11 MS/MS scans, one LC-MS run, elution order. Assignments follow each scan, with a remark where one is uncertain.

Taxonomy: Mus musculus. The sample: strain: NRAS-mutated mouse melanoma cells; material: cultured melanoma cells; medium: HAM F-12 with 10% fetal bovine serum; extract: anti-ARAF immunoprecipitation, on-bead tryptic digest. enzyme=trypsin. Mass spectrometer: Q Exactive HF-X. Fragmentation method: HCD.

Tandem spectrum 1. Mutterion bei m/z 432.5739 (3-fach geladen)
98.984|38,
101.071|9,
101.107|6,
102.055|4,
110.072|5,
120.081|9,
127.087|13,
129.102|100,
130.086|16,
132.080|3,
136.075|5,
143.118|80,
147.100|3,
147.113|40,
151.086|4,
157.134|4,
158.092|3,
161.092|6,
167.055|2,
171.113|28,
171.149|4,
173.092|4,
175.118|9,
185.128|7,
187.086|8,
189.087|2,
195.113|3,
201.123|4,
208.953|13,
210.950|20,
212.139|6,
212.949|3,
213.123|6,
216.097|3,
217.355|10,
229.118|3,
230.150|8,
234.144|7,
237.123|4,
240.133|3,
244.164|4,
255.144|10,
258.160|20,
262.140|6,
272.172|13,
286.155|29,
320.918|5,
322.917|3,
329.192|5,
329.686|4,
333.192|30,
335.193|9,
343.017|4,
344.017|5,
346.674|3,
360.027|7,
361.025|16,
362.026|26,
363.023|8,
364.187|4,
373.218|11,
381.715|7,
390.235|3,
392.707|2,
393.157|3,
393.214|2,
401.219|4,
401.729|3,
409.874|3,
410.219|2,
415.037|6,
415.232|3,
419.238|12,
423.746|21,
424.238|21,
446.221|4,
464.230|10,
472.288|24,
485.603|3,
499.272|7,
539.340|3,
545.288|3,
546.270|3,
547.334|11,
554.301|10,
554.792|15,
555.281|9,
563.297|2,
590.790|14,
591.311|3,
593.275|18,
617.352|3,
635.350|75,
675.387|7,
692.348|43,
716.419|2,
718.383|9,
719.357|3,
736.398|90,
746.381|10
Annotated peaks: 101.07 (immonium Q), 101.11 (immonium K), 110.07 (immonium H), 129.10 (y1-H2O), 130.09 (y1-NH3), 143.12 (a2), 147.11 (y1), 171.11 (b2), 262.14 (y2), 390.24 (y3), 499.27 (y9++), 554.30 (y10-H2O++), 554.79 (y10-NH3++), 563.30 (y10++), 617.35 (y5), 716.42 (y6)
Call: AVQSGHVNLKDK (confidence 0.99)
Apparently also in the isolation window: AVVEETSK, charge 2, m/z 431.73; its peaks: 234.14 (y2), 335.19 (y3), 464.23 (y4), 593.28 (y5), 692.35 (y6)

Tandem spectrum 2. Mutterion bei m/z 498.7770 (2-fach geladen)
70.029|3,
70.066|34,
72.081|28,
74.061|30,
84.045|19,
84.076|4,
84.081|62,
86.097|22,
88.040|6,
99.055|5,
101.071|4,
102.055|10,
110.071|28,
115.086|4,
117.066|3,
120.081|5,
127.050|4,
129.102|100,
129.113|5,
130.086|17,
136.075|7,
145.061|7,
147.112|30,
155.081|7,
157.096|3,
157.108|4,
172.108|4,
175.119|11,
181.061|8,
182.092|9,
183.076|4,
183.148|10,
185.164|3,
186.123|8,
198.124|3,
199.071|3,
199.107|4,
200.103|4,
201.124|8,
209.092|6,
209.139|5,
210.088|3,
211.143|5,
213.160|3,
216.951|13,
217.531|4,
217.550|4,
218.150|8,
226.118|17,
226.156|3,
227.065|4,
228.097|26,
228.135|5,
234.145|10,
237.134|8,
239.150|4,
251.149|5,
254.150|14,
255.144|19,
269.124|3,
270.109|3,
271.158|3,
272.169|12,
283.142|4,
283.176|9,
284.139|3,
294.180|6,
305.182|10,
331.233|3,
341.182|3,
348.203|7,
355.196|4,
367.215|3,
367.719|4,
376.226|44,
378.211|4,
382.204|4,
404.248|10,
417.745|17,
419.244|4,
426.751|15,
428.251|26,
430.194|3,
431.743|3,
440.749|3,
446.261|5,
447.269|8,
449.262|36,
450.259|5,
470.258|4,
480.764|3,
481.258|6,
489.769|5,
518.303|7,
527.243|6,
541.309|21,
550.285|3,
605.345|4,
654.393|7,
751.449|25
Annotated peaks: 70.07 (immonium P), 72.08 (immonium V), 74.06 (immonium T), 84.08 (immonium K-NH3), 86.10 (immonium L/I), 110.07 (immonium H), 117.07 (a2), 127.05 (b2-H2O), 129.10 (y1-H2O), 130.09 (y1-NH3), 145.06 (b2), 147.11 (y1), 228.10 (b3-H2O), 234.15 (y2), 271.16 (y5++), 305.18 (y3), 348.20 (internal PLH), 376.23 (y7++), 382.20 (b8++), 404.25 (y4), 417.75 (y8-H2O++), 426.75 (y8++), 447.27 (internal PLHV), 489.77 (precursor-H2O++), 541.31 (y5), 654.39 (y6), 751.45 (y7)
Call: GSTPLHVASK (confidence 0.99)

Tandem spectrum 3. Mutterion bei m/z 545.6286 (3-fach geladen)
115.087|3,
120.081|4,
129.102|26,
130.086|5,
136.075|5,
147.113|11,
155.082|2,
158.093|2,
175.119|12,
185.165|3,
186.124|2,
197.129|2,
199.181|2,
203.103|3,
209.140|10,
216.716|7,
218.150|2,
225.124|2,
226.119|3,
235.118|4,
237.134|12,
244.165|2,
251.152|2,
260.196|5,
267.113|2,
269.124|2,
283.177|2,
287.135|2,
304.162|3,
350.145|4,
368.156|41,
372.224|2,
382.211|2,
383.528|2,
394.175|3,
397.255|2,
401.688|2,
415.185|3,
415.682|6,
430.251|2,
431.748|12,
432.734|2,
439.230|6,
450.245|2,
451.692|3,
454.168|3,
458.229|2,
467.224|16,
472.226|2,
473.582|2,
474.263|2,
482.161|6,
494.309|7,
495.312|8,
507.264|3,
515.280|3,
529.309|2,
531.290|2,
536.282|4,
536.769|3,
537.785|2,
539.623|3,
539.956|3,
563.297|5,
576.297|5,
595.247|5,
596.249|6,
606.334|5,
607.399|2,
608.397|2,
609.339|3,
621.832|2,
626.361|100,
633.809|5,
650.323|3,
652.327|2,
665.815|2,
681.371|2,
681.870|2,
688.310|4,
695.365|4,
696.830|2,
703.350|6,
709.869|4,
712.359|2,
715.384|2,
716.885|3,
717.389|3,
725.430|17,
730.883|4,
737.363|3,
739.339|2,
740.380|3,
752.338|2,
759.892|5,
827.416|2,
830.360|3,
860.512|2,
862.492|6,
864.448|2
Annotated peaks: 120.08 (immonium F), 158.09 (y1-NH3), 175.12 (y1), 185.17 (a2), 450.25 (y4), 515.28 (b10++), 539.62 (precursor-H2O+++), 539.96 (precursor-NH3+++), 576.30 (y12++), 606.33 (y6), 621.83 (b13++), 633.81 (y13++), 695.37 (b14++), 703.35 (y14-NH3++), 715.38 (b7), 730.88 (b15++), 759.89 (y15-NH3++)
Call: VLRDSSGASRGVGFAR (confidence 0.90)
Apparently also in the isolation window: DDNHIPHLK, charge 2, m/z 544.78; its peaks: 147.11 (y1), 260.20 (y2), 397.26 (y3), 482.16 (b4), 494.31 (y4), 595.25 (b5)

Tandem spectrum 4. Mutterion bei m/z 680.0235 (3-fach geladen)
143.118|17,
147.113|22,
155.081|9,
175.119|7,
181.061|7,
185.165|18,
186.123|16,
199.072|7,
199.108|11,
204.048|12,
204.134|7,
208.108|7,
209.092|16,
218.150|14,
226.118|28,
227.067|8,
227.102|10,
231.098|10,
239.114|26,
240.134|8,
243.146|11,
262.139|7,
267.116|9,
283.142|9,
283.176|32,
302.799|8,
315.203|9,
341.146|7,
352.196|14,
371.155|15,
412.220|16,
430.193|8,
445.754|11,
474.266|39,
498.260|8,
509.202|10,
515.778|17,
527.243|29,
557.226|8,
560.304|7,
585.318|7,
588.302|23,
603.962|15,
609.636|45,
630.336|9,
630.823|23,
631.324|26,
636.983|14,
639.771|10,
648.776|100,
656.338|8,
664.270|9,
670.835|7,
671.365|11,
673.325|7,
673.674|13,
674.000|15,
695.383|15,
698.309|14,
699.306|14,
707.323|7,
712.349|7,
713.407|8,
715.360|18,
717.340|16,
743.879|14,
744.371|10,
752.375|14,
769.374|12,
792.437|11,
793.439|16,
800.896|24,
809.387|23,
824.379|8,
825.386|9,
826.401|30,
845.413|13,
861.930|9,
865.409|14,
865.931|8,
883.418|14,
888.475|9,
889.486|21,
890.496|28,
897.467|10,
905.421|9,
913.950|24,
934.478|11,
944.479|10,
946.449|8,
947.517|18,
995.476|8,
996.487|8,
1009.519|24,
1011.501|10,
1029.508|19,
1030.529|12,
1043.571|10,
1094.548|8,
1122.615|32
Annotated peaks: 143.12 (a2), 147.11 (y1), 186.12 (y2-H2O), 204.13 (y2), 240.13 (b3-H2O), 283.14 (b6-H2O++), 588.30 (y6), 717.34 (y7), 825.39 (b8), 934.48 (y18++), 995.48 (b10), 996.49 (b10 13C), 1043.57 (y10), 1094.55 (b11)
Call: AVSTSHQNGLVVKEPSAEGK (confidence 0.90)

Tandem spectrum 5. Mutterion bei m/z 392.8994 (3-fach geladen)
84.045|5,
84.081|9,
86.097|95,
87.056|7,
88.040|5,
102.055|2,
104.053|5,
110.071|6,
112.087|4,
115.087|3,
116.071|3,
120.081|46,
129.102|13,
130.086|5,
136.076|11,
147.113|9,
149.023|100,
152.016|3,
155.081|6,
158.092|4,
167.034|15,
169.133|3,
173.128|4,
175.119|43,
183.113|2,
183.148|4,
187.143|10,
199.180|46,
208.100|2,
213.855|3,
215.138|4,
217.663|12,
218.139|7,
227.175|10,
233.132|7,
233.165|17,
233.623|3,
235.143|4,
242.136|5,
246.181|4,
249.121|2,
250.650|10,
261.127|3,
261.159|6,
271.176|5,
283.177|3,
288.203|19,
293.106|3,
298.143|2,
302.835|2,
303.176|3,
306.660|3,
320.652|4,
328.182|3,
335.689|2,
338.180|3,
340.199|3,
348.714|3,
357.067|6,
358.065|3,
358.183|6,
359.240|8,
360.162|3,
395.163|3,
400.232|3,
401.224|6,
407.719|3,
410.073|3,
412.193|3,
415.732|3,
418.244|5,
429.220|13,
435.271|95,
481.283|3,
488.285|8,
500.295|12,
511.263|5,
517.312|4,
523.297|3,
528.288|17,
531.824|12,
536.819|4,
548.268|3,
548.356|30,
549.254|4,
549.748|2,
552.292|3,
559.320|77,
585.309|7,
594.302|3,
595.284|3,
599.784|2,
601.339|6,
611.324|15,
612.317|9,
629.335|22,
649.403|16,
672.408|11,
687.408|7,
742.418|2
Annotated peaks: 86.10 (immonium L/I), 87.06 (a1), 112.09 (immonium R-NH3), 120.08 (immonium F), 158.09 (y1-NH3), 175.12 (y1), 187.14 (internal TI-CO), 215.14 (internal TI), 218.14 (y3++), 233.17 (internal IF-CO), 261.16 (internal IF), 271.18 (y2-NH3), 288.20 (y2), 306.66 (b6-NH3++), 358.18 (b3), 401.22 (a4), 412.19 (b4-NH3), 418.24 (y3-NH3), 429.22 (b4), 435.27 (y3), 500.30 (a5), 511.26 (b5-NH3), 528.29 (b5), 531.82 (y9++), 548.36 (y4), 601.34 (a6), 611.32 (b6-H2O), 629.34 (b6), 649.40 (y5), 742.42 (b7)
Call: NSRAVTIFIR (confidence 0.99)

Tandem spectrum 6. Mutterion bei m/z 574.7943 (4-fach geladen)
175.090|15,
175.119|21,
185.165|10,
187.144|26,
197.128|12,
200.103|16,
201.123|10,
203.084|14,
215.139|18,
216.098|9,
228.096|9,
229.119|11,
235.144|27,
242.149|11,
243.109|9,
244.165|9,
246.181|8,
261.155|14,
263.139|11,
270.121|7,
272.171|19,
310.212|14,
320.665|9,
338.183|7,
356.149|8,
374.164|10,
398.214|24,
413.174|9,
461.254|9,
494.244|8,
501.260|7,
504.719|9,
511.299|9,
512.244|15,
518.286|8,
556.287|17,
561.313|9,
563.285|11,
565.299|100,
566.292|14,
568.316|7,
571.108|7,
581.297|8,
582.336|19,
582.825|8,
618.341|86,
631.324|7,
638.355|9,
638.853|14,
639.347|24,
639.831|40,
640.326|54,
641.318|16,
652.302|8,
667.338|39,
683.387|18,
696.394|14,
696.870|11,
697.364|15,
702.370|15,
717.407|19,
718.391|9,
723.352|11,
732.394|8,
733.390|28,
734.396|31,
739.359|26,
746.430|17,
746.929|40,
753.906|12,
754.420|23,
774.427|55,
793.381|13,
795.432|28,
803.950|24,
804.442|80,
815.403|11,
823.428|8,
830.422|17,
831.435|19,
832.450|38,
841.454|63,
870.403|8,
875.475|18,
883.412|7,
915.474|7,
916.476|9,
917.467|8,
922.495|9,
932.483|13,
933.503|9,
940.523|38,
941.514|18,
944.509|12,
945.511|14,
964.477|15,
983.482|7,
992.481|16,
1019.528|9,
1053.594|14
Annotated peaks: 261.16 (y2), 398.21 (y3), 511.30 (y4), 565.30 (y5-NH3), 582.34 (y5), 582.83 (y11-NH3++), 618.34 (y12-NH3++), 683.39 (y6), 739.36 (b7), 754.42 (y7), 823.43 (y8-H2O), 841.45 (y8), 870.40 (b8), 922.50 (y9-H2O), 940.52 (y9), 983.48 (y19-H2O++), 992.48 (y19++), 1053.59 (y10)
Call: ALQHM[+15.9949]AAMSSAQIVSATAIHNK (confidence 0.60); or ALQHMAAM[+15.9949]SSAQIVSATAIHNK (confidence 0.35)

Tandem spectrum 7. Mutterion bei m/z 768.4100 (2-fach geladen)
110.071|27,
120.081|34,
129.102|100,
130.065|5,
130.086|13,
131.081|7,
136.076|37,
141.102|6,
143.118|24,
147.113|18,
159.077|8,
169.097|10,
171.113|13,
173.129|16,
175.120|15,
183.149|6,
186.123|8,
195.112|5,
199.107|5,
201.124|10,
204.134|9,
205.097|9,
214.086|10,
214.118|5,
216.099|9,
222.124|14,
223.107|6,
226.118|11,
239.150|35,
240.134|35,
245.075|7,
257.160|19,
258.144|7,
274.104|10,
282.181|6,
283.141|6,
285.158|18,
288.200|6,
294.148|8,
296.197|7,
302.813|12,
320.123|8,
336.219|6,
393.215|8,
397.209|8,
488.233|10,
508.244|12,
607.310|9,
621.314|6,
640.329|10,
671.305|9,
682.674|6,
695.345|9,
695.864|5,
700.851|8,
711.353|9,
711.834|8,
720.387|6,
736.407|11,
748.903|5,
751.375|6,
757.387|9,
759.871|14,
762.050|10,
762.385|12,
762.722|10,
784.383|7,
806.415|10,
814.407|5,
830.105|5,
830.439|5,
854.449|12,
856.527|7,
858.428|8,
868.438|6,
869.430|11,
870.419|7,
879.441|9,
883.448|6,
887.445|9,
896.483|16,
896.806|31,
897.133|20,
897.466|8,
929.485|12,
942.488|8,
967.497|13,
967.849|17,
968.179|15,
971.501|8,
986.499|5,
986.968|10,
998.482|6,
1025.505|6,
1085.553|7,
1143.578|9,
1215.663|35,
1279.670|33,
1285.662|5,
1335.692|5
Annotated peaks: 129.10 (y1-H2O), 130.09 (y1-NH3), 136.08 (immonium Y), 147.11 (y1), 239.15 (b2-H2O), 240.13 (b2-NH3), 257.16 (b2), 282.18 (internal PAL), 294.15 (y2), 393.22 (y3), 397.21 (internal PALD), 508.24 (y4), 607.31 (y5-CH4SO), 640.33 (y11++), 671.31 (y5), 695.35 (b12++), 695.86 (y12-NH3++), 720.39 (y6-CH4SO), 736.41 (precursor-CH4SO++), 784.38 (y6), 883.45 (y7), 998.48 (y8), 1215.66 (y11-CH4SO), 1279.67 (y11)
Call: KQPALDVLYDVM[+15.9949]K (confidence 0.99)

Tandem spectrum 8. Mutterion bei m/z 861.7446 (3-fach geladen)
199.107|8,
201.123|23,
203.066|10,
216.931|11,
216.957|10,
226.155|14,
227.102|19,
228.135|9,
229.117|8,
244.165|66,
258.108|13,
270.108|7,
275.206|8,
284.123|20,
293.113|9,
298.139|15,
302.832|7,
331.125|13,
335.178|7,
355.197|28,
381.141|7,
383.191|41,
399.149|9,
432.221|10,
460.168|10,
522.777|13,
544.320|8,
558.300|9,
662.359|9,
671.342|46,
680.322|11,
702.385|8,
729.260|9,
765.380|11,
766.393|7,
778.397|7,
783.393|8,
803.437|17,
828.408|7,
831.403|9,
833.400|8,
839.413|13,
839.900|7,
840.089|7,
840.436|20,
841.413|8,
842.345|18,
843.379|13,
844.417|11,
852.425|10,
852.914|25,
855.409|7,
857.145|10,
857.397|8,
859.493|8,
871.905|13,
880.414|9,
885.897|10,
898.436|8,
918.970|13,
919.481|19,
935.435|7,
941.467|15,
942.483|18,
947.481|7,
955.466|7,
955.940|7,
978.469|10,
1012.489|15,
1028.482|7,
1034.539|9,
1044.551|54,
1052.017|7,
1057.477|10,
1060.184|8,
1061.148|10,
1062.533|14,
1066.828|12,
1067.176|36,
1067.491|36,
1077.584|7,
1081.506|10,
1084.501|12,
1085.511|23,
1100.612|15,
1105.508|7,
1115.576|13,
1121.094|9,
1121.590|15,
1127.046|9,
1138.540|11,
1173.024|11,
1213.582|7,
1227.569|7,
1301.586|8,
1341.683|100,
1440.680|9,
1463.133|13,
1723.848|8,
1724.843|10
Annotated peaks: 203.07 (b2), 284.12 (internal PEG), 298.14 (internal PEA), 331.13 (b3), 335.18 (y3), 383.19 (internal PEGV), 460.17 (b4), 522.78 (y10++), 558.30 (y11++), 662.36 (y6), 671.34 (y13++), 729.26 (b7-H2O), 842.35 (b8-H2O), 918.97 (y18++), 947.48 (y9), 1044.55 (y10), 1052.02 (b21-H2O++), 1062.53 (y21++), 1115.58 (y11), 1127.05 (y22++), 1341.68 (y13), 1723.85 (y17), 1724.84 (y17 13C)
Call: SDQEGTELPEGVPEAPGIDKAQMGK (confidence 0.90)

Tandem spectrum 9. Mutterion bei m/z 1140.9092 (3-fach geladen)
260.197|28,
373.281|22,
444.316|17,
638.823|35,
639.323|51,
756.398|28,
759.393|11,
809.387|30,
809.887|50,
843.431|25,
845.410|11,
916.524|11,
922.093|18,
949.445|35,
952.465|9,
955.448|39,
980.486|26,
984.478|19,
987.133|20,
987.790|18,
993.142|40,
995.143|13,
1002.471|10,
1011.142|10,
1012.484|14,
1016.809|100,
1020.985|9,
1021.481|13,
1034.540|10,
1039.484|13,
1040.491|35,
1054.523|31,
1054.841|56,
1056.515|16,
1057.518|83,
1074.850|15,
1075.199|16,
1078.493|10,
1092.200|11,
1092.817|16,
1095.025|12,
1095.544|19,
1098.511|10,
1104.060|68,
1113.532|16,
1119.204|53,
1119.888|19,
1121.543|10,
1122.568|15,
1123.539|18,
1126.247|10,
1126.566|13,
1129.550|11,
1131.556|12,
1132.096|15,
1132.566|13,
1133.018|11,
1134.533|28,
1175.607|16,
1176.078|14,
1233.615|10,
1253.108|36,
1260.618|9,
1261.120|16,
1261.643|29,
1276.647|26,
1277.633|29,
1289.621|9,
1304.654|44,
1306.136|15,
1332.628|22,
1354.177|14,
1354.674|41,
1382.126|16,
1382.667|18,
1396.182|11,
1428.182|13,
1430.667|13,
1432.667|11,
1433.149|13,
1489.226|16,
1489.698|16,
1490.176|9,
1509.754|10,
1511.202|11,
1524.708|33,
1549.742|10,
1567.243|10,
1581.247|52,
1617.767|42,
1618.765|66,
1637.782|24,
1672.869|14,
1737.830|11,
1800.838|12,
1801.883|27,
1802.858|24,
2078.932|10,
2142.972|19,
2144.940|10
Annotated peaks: 260.20 (y2), 373.28 (y3), 444.32 (y4), 759.39 (y14++), 809.39 (b7-NH3), 916.52 (y8), 952.47 (b16++), 1012.48 (y18-NH3++), 1020.99 (y18++), 1021.48 (y18++ 13C), 1095.03 (b18++), 1123.54 (b19++), 1175.61 (y11), 1253.11 (b22++), 1289.62 (y23-NH3++), 1382.13 (b24++), 1432.67 (b25++), 1489.23 (b26++), 1509.75 (b13), 1524.71 (b27++), 1581.25 (b28++), 1637.78 (b29++)
Call: GLWNAQRQLALEEQHEREGSGDEETLALLK (confidence 0.90)

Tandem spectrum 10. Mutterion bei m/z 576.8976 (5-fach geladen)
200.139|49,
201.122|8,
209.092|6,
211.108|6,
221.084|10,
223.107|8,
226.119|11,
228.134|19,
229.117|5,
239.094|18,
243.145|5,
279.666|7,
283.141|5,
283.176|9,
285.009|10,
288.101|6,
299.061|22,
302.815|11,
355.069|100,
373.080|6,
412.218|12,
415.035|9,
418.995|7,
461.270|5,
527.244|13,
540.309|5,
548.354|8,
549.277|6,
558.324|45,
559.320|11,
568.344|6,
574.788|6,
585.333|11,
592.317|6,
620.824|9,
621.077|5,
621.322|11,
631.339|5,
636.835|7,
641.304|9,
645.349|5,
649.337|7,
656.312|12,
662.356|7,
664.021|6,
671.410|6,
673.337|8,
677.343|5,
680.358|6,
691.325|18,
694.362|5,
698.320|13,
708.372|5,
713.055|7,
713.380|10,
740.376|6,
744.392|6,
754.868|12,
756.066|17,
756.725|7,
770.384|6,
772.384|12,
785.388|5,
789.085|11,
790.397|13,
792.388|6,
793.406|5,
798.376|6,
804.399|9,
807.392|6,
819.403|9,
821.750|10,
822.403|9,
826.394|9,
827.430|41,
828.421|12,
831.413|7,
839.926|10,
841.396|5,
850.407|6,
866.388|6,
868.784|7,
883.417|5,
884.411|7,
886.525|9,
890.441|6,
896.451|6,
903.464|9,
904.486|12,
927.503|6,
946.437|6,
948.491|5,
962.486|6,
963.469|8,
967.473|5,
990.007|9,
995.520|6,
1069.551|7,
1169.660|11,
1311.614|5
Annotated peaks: 279.67 (y5++), 288.10 (b2), 461.27 (y4), 540.31 (y5-H2O), 558.32 (y5), 585.33 (y10++), 664.02 (y16+++), 671.41 (y6), 713.06 (y17+++), 756.07 (y18+++), 789.09 (y19+++), 807.39 (b19+++), 827.43 (y20+++), 886.53 (y8), 1169.66 (y10)
Call: [+42.0106]-MNIDVEFHIRHNYPWSKLPTNVK (confidence 0.99)

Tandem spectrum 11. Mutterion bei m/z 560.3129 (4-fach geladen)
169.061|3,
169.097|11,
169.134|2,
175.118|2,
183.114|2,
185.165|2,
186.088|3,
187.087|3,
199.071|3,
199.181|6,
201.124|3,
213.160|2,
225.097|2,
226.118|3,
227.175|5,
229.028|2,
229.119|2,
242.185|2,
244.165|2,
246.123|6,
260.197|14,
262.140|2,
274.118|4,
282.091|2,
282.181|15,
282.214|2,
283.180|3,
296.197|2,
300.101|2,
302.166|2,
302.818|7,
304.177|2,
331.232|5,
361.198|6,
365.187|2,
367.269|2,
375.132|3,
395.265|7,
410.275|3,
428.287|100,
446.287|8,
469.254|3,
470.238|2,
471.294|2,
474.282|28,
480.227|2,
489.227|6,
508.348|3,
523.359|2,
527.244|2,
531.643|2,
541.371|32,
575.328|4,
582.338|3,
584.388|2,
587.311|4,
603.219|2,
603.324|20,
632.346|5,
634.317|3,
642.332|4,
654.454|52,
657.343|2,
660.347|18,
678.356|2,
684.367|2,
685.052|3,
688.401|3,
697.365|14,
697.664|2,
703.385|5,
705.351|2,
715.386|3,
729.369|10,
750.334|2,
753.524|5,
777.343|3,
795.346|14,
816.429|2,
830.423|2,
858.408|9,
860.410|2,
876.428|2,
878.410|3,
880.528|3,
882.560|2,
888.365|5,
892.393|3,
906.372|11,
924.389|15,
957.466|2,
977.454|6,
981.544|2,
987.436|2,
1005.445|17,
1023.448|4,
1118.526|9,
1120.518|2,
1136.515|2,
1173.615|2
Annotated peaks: 169.06 (b2-NH3), 186.09 (b2), 262.14 (y2), 587.31 (y10++), 685.05 (y18+++), 750.33 (y6), 860.41 (y7-H2O), 1173.62 (y10)
Call: GQNALRQILAPVVKEIMDDK (confidence 0.60)